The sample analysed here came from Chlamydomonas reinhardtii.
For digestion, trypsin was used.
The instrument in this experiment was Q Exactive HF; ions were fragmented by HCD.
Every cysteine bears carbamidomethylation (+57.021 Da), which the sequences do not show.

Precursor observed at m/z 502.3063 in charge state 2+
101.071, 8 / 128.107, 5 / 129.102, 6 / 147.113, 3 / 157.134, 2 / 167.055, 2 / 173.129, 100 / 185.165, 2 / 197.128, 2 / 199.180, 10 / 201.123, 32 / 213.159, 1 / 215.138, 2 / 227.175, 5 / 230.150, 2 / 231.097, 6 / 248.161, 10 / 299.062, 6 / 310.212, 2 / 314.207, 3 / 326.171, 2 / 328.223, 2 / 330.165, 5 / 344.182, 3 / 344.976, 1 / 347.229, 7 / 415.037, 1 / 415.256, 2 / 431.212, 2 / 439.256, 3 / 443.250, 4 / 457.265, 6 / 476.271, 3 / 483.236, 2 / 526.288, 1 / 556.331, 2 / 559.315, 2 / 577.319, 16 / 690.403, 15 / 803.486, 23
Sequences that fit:
1. TVIITEVTK, probability 0.99
Monoisotopic mass: 1002.5961 Da
Mass error: +1.9 ppm
Backbone bonds with an ion: 7 of 8
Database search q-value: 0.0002
Residues whose order the peaks leave open: T1-V2
Peak annotations: y(1) +K (147.113), y(2) +T (248.161), y(3) +V (347.229), y(4) +E (476.271), y(5) +T (577.319), y(6) +I (690.403), y(7) +I (803.486), b(2) +TV (201.123), b(3) +I (314.207), y(1)-H2O (129.102), y(2)-H2O (230.150), a(2) (173.129), VI-CO internal (185.165), IT-H2O internal (197.128), II-CO internal (199.180), VI internal (213.159), IT internal (215.138), II internal (227.175), TE internal (231.097), IIT-H2O internal (310.212), ITE-H2O internal (326.171), IIT internal (328.223), TEV internal (330.165), ITE internal (344.182), TEVT internal (431.212), ITEV internal (443.250), IITE internal (457.265)